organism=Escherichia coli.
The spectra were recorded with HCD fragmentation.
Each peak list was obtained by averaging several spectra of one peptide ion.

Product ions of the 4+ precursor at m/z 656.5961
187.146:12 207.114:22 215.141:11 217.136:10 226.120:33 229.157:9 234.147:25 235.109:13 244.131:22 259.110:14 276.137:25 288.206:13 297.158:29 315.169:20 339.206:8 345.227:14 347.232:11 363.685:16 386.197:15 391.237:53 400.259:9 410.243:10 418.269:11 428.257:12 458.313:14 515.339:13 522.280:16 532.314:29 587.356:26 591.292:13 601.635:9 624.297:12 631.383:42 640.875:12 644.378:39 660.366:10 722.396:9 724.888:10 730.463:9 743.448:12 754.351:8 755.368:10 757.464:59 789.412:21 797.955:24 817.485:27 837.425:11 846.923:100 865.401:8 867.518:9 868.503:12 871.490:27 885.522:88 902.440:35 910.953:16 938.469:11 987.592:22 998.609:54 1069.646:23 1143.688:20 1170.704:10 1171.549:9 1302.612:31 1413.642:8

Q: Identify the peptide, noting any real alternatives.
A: FSNKNYQFSGGLHGVGISVVNALSK (confidence 99%)

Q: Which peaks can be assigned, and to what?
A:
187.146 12 unassigned
207.114 22 a2
215.141 11 unassigned
217.136 10 unassigned
226.120 33 unassigned
229.157 9 unassigned
234.147 25 y2
235.109 13 b2
244.131 22 unassigned
259.110 14 unassigned
276.137 25 unassigned
288.206 13 unassigned
297.158 29 unassigned
315.169 20 int(SGGL)
339.206 8 unassigned
345.227 14 unassigned
347.232 11 y3
363.685 16 unassigned
386.197 15 unassigned
391.237 53 unassigned
400.259 9 y4-H2O
410.243 10 unassigned
418.269 11 y4
428.257 12 unassigned
458.313 14 unassigned
515.339 13 unassigned
522.280 16 unassigned
532.314 29 y5
587.356 26 unassigned
591.292 13 b5
601.635 9 unassigned
624.297 12 unassigned
631.383 42 y6
640.875 12 y13^2+
644.378 39 unassigned
660.366 10 unassigned
722.396 9 unassigned
724.888 10 unassigned
730.463 9 unassigned
743.448 12 unassigned
754.351 8 unassigned
755.368 10 unassigned
757.464 59 unassigned
789.412 21 unassigned
797.955 24 y17^2+
817.485 27 y8
837.425 11 unassigned
846.923 100 unassigned
865.401 8 unassigned
867.518 9 unassigned
868.503 12 unassigned
871.490 27 y18^2+
885.522 88 unassigned
902.440 35 unassigned
910.953 16 unassigned
938.469 11 b18-H2O^2+
987.592 22 y10
998.609 54 unassigned
1069.646 23 unassigned
1143.688 20 y12
1170.704 10 unassigned
1171.549 9 unassigned
1302.612 31 unassigned
1413.642 8 unassigned

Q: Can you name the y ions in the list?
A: y2, y3, y4, y5, y6, y8, y10, y12, y13, y17 and y18.

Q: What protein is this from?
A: DNA topoisomerase 4 subunit B (parE, P20083), residues 100 to 124.